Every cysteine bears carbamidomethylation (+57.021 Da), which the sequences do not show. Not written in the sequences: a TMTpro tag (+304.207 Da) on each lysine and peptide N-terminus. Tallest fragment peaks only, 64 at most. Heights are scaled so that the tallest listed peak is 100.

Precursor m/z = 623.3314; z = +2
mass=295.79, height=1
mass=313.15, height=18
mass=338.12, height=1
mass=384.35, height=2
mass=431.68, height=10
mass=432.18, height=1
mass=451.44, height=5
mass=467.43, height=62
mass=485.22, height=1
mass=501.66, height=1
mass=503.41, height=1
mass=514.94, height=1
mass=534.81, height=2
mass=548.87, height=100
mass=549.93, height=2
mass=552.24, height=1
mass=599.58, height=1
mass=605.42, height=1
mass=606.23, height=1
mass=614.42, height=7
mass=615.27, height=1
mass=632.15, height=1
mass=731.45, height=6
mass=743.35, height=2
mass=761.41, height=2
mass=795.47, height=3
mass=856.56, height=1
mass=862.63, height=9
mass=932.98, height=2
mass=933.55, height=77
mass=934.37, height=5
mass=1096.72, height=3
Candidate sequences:
#1 VVDLMAYM (0.99)
Precursor error: +1.0 ppm
Bonds covered: 5 of 7
Termini: one end was not made by the enzyme
Residues the ladder does not order: V1-V2, D3-L4
Peaks accounted for:
mz,ion
313.15,y2
503.41,b2
614.42,parent-H2O++
731.45,b4
743.35,y6
862.63,b5
933.55,b6
934.37,b6 isotope
1096.72,b7

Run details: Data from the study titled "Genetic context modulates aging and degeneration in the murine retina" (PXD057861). Derived from Mus musculus. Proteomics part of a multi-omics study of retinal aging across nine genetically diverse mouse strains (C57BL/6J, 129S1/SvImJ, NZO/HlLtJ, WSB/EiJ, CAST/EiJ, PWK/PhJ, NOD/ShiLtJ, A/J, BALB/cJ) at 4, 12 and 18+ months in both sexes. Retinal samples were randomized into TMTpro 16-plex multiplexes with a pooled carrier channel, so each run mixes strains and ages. The digesting enzyme was trypsin. Instrument: Orbitrap Eclipse (fragmentation by CID). Fragment masses are of low resolution, good to about 0.5 m/z.